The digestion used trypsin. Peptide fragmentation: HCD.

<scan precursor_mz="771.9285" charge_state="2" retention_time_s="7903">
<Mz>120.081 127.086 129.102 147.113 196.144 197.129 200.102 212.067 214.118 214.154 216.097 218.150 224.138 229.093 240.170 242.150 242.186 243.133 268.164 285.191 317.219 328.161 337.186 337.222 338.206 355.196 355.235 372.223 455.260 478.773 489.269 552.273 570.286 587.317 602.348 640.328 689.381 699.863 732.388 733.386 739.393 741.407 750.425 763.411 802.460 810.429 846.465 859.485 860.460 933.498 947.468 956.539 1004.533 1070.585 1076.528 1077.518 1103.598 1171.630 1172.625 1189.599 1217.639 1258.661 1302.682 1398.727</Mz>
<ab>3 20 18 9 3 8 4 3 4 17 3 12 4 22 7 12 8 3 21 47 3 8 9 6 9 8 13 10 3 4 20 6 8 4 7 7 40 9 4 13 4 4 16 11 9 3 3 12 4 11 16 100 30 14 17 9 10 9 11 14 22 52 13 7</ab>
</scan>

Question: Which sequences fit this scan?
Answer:
1. [Carbamyl]-IKSTNPGISIGDVAK [probable]

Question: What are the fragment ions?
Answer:
147.11 y1
218.15 y2
317.22 y3
489.27 y5
602.35 y6
689.38 y7
802.46 y8
859.49 y9
956.54 y10
478.77 y10 2+
1070.59 y11
1171.63 y12
1258.66 y13
285.19 b2
372.22 b3
587.32 b5
268.16 b2-NH3
355.20 b3-NH3
455.26 b4-H2O
570.29 b5-NH3
129.10 a1
763.41 prec-NH3 2+
216.10 int. TN
1172.63 y12 13C

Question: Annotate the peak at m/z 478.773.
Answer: That's y10 2+ at m/z 478.773, in other words the last 10 residues (PGISIGDVAK), charge 2+.

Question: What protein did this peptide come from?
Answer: High mobility group protein B3 (HMGB3, O15347), residues 111 to 125.

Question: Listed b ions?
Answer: b2, b3 and b5.

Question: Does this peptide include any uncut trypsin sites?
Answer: The chain stayed uncut after K2, which makes 1.